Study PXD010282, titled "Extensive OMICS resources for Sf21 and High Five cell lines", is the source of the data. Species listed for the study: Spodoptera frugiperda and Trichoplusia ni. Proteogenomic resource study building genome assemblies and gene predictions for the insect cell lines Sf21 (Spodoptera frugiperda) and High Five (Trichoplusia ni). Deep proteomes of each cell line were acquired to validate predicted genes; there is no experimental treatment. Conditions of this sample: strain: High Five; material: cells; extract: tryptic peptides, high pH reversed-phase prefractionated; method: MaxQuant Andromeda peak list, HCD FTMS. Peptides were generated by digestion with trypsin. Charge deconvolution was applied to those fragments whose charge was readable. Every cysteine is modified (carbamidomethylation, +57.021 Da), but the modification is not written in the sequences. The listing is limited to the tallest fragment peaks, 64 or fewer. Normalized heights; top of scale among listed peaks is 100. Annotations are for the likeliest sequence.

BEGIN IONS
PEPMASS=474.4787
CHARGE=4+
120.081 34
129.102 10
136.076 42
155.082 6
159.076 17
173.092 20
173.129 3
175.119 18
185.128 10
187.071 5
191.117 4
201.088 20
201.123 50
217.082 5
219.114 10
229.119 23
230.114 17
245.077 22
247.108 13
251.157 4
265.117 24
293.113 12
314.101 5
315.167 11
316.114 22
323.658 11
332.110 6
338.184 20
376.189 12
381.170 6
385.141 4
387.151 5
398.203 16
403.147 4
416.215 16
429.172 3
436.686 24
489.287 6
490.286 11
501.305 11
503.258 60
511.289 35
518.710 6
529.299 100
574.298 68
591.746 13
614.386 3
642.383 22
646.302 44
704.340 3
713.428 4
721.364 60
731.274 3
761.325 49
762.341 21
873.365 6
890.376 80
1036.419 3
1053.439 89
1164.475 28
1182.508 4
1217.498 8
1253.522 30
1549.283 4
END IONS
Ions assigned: 175.119 = y1 +R | 338.184 = y2 +Y | 646.302 = y5 +GNH | 323.658 = y5^2 | 381.170 = y6^2 +D | 890.376 = y7 +E | 1053.439 = y8 +Y | 591.746 = y9^2 +E | 1253.522 = y10 +A | 315.167 = b3 +KGE | 416.215 = b4 +T | 529.299 = b5 +I | 642.383 = b6 +I | 436.686 = y7-H2O^2 | 1036.419 = y8-NH3 | 518.710 = y8-NH3^2 | 1164.475 = y9-H2O | 398.203 = b4-H2O | 511.289 = b5-H2O | 501.305 = a5 | 614.386 = a6 | 159.076 = int(GE-CO) | 173.092 = int(AE-CO) | 185.128 = int(IA) | 187.071 = int(GE) | 201.088 = int(AE) | 217.082 = int(ED-CO) | 245.077 = int(ED) | 265.117 = int(EY-CO) | 293.113 = int(EY) | 136.076 = Y immonium
Proposed sequence: KGETIIAEYEDGNHYR
Conf.: secure, 99%
Molecular formula: C82H123N23O29; Calculated mass: 1893.8857 Da; Error: -0.0 ppm; Intensity explained: 59%; Bond coverage: 11 of 15; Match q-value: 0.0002; Taxon: Trichoplusia ni